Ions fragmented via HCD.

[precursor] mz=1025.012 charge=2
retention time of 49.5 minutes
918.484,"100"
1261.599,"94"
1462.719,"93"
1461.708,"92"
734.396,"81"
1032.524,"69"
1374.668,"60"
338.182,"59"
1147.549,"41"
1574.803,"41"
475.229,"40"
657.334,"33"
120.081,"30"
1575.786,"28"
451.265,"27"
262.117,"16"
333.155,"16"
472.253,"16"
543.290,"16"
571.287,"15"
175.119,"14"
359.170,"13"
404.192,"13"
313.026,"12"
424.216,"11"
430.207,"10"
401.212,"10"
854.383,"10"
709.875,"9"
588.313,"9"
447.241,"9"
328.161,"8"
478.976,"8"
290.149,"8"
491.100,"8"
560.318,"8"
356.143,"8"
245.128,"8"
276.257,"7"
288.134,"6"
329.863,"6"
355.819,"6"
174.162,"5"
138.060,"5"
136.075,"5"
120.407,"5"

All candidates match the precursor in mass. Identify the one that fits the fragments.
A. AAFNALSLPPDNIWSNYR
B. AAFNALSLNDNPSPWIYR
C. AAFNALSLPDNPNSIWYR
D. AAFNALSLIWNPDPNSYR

B
Ion types: b and y; matched: 10 for A, 15 for B, 10 for C and 10 for D.

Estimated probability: 0.99
Fragment assignments: {"imm F": 120.081, "imm Y": 136.075, "y1": 175.119, "int FN": 262.117, "b3": 290.149, "int AFN": 333.155, "y2": 338.182, "b4": 404.192, "y3": 451.265, "b5": 475.229, "a6": 560.318, "b6-NH3": 571.287, "b6": 588.313, "b7-H2O": 657.334, "y5": 734.396, "y7": 918.484, "y8": 1032.524, "y9": 1147.549, "y10": 1261.599, "y11": 1374.668, "y12": 1461.708, "y12 isotope": 1462.719, "y13": 1574.803}